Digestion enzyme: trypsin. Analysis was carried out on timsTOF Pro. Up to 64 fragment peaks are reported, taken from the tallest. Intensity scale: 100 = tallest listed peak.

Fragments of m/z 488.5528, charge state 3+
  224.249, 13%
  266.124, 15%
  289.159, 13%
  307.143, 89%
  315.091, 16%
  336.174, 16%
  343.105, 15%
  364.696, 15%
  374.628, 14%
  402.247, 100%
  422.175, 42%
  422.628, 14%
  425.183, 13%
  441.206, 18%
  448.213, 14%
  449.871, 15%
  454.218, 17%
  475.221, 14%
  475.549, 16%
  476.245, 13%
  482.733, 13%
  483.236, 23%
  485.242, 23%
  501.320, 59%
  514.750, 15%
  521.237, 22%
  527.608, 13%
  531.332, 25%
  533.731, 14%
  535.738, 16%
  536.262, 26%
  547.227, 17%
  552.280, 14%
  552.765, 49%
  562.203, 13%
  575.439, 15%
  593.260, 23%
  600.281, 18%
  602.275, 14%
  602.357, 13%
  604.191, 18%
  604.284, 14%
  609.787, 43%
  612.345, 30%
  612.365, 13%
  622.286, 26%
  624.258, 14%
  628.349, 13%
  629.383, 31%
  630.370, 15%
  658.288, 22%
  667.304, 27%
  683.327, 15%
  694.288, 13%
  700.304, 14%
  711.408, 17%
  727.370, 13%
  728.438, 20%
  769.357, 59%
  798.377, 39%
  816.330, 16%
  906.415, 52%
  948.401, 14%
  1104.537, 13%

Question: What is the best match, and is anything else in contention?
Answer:
#1 MNNPTHFTVDC[Carbamidomethyl]K | 0.99

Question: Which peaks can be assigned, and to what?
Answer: 307.143: y2; 422.175: y3; 521.237: y4; 622.286: y5; 769.357: y6; 906.415: y7; 552.765: y9++; 609.787: y10++; 604.284: y5-H2O; 658.288: y11-NH3++; 343.105: b3-NH3; 483.236: int(PTHF)